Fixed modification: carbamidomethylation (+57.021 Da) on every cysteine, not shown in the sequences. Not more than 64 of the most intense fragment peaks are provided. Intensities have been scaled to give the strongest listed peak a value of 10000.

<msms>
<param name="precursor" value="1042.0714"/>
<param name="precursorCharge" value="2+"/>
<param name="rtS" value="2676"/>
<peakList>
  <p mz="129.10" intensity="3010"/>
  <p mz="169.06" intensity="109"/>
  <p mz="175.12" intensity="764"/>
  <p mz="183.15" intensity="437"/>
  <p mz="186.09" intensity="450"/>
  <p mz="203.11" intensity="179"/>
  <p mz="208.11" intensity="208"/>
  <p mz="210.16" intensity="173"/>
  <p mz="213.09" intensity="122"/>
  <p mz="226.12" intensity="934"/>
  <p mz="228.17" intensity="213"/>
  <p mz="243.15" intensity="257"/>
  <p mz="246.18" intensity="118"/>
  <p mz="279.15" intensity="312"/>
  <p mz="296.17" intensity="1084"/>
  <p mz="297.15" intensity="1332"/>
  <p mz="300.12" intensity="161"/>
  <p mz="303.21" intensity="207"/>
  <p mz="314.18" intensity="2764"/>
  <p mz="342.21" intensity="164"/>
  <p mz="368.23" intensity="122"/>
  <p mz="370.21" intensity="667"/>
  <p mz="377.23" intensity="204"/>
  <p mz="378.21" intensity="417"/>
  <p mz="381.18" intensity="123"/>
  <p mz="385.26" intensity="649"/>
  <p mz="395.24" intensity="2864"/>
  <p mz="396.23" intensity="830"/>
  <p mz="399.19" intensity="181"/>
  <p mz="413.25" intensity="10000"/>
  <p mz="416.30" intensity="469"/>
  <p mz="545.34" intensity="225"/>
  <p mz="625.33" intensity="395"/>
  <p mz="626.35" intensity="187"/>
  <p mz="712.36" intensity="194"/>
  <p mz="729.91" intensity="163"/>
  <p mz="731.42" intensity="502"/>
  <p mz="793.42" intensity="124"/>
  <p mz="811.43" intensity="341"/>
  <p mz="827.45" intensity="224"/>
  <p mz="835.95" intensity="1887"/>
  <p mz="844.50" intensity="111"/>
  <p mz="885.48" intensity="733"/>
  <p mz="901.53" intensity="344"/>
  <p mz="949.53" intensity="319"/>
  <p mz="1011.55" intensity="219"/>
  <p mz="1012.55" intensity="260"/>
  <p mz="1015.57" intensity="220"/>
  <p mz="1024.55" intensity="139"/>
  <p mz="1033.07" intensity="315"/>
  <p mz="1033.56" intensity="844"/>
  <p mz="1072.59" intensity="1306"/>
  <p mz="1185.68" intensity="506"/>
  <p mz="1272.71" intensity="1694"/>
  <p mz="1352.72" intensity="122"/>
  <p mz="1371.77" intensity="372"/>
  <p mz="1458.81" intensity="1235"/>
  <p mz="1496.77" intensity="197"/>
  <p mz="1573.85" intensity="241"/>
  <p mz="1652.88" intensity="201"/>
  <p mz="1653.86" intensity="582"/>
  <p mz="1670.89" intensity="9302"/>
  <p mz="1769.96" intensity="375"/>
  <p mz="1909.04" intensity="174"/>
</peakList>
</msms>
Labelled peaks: y1 at 175.12; y2 at 303.21; y3 at 416.30; y4 at 545.34; y5 at 731.42; y6 at 844.50; y7 at 901.53; y8 at 1015.57; y9 at 1072.59; y10 at 1185.68; y11 at 1272.71; y12 at 1371.77; y13 at 1458.81; y13 2+ at 729.91; y15 at 1670.89; y15 2+ at 835.95; y16 at 1769.96; y16 2+ at 885.48; y17 2+ at 949.53; b2 at 186.09; b3 at 314.18; b4 at 413.25; b6 at 625.33; b7 at 712.36; b8 at 811.43; b10 at 1011.55; b14 at 1352.72; y15-H2O at 1652.88; y15-NH3 at 1653.86; b2-NH3 at 169.06; b3-H2O at 296.17; b3-NH3 at 297.15; b4-H2O at 395.24; b4-NH3 at 396.23; b8-H2O at 793.42; a4 at 385.26; p-H2O 2+ at 1033.07; p-NH3 2+ at 1033.56; int(PD) at 213.09; int(KV) at 228.17; int(NK) at 243.15; int(PDS) at 300.12; int(NKV) at 342.21; int(VPDS) at 399.19; b10 isotope at 1012.55
Possible sequences: {"ANKVPDSVSLGNGIWELKR": 0.99}
Formula: C92H151N27O28
Calculated monoisotopic mass: 2082.1222 Da
Bonds covered: 16 of 18
Protein match: Cytoplasmic tyrosine-protein kinase BMX (BMX, P51813)
Protein positions: 396-414

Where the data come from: Sample: Homo sapiens. Proteins were cut into peptides with trypsin. Which fragmentation method? HCD.